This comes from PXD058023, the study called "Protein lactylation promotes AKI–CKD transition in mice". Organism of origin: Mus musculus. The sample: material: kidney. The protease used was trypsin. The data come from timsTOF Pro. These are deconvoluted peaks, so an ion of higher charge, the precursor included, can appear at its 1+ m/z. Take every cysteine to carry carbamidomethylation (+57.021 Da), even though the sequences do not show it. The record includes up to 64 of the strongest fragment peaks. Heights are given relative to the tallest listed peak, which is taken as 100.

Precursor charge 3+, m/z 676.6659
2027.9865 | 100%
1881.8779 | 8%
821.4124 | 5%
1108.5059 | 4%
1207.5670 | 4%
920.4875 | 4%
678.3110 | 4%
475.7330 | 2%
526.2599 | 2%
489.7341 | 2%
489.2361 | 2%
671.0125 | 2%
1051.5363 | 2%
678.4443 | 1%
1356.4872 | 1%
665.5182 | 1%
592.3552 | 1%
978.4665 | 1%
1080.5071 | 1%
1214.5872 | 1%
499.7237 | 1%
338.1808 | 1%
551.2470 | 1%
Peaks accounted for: 821.4124: y6, 920.4875: y7, 1051.5363: y8, 526.2599: y8++, 1214.5872: y9, 489.2361: b7++, 1108.5059: b8, 1207.5670: b9, 1881.8779: b14, 1080.5071: a8, 2027.9865: precursor, 489.7341: b7++ M+1
Suggested sequence: HKQCFLYMVCQTAK(+86.04)K (confidence 35%)
Measured neutral mass: 2026.976 Da